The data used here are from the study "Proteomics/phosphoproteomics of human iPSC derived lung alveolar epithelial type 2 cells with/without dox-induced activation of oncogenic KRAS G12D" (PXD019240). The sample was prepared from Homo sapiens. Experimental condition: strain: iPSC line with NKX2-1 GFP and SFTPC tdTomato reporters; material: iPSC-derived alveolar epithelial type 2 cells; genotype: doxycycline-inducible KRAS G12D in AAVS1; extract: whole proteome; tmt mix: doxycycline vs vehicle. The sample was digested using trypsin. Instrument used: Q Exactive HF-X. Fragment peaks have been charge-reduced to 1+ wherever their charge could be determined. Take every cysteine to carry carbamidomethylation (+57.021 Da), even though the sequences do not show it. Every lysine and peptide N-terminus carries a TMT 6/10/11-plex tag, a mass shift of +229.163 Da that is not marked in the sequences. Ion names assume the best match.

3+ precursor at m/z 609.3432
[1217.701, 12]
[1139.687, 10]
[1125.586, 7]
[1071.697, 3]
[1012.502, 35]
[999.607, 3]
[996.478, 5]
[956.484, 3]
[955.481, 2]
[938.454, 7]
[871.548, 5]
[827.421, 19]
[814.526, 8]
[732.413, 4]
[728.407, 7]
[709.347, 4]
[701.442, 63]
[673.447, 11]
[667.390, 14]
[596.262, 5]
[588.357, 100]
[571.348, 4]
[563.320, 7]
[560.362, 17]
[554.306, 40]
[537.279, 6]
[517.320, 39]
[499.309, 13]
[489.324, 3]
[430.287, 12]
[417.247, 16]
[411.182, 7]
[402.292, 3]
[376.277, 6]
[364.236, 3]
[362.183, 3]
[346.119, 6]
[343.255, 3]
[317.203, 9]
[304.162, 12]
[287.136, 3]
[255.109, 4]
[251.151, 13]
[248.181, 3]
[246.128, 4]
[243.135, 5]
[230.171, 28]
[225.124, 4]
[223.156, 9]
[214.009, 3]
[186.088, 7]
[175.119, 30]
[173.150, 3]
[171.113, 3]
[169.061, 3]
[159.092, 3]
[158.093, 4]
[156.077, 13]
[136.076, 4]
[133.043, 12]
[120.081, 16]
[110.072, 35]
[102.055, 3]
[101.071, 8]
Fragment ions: 175.12 (y1 +R) | 304.16 (y2 +E) | 417.25 (y3 +I) | 554.31 (y4 +H) | 667.39 (y5 +I) | 827.42 (y6 +C) | 955.48 (y7 +Q) | 1012.50 (y8 +G) | 1125.59 (y9 +I) | 317.20 (b1 +S) | 430.29 (b2 +L) | 517.32 (b3 +S) | 588.36 (b4 +A) | 701.44 (b5 +L) | 814.53 (b6 +I) | 871.55 (b7 +G) | 999.61 (b8 +Q) | 158.09 (y1-NH3) | 287.14 (y2-NH3) | 537.28 (y4-NH3) | 938.45 (y7-NH3) | 499.31 (b3-H2O) | 402.29 (a2) | 489.32 (a3) | 560.36 (a4) | 673.45 (a5) | 171.11 (IG internal) | 186.09 (GQ internal) | 223.16 (IH-CO internal) | 225.12 (IE-H2O internal) | 243.14 (IE internal) | 251.15 (IH internal) | 346.12 (GQC internal) | 364.24 (IHI internal) | 411.18 (CIH internal) | 101.07 (imm(Q)) | 102.06 (imm(E)) | 110.07 (imm(H)) | 133.04 (imm(C(cam))) | 230.17 (cleaved tag)
Top hit: SLSALIGQCIHIER [99%]
PTMs: only the fixed ones
Formula: C76[13C]4H137N22[15N]O23S
Precursor error: -0.3 ppm
Explained intensity: 83%
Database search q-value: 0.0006
Source protein: Retrotransposon-derived protein PEG10 (PEG10, Q86TG7)
Residues: 226-239
Organism: Homo sapiens
Precursor neutral mass: 1825.008 Da
Residues the ladder does not order: none